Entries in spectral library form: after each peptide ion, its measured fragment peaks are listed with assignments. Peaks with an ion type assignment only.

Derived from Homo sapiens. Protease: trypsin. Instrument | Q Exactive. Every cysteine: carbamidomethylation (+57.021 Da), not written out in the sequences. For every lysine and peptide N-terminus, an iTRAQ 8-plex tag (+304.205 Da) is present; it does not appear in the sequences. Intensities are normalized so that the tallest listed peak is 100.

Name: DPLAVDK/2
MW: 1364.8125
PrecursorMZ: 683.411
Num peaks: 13
282.1813 6 int PLA
305.2091 12 intact tag
420.2368 100 b1
451.3155 35 y1
496.2765 3 int PLAVD
517.2924 6 b2
566.3432 8 y2
630.3747 6 b3
665.4159 5 y3
701.4118 6 b4
736.4456 5 y4
915.5186 3 b6
946.5884 16 y6
Estimated probability: 99%

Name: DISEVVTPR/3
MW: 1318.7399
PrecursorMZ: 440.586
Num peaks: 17
102.0554 14 imm. E
158.0928 8 y1-NH3
175.1191 28 y1
255.1451 28 y2-NH3
272.1718 18 y2
373.2194 20 y3
420.2359 100 b1
454.2767 8 y4-H2O
472.2881 36 y4
505.3259 6 a2
533.3207 17 b2
571.3563 26 y5
602.3416 21 b3-H2O
620.3582 9 b3
700.3984 11 y6
731.3851 6 b4-H2O
749.3954 14 b4
Estimated probability: 99%